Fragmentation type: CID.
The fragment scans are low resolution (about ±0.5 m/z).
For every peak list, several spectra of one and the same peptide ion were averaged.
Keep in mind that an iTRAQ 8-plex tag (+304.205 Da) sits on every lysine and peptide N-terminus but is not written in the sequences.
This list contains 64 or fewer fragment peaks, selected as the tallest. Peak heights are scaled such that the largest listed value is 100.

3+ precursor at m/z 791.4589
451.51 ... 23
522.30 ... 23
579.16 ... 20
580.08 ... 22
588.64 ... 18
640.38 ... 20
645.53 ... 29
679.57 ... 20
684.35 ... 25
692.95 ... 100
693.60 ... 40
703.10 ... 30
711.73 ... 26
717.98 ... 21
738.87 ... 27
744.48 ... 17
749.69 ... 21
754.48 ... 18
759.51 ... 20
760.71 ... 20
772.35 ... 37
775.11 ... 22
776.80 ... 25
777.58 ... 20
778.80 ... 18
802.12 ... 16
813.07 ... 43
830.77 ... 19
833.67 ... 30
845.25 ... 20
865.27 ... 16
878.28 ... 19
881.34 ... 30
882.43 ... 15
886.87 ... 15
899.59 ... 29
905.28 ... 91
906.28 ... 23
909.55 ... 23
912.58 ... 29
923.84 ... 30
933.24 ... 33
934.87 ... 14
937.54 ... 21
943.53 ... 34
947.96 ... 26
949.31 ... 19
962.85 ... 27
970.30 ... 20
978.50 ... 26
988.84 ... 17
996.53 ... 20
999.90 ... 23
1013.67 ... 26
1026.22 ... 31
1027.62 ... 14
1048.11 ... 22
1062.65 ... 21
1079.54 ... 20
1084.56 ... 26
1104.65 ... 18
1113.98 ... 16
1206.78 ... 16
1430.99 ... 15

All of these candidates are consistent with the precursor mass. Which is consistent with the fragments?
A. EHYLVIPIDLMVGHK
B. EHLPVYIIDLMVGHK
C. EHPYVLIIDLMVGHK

Chosen: B (EHLPVYIIDLMVGHK). How many b and y ions does each candidate match? 9 for A, 12 for B and 10 for C.

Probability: 0.99
Ions assigned: {"y(1)": 451.51, "y(2)": 588.64, "y(3)": 645.53, "y(4)": 744.48, "y(6)": 988.84, "y(12)²⁺": 845.25, "y(14)²⁺": 970.30, "b(7)²⁺": 579.16, "b(9)²⁺": 692.95, "b(10)²⁺": 749.69}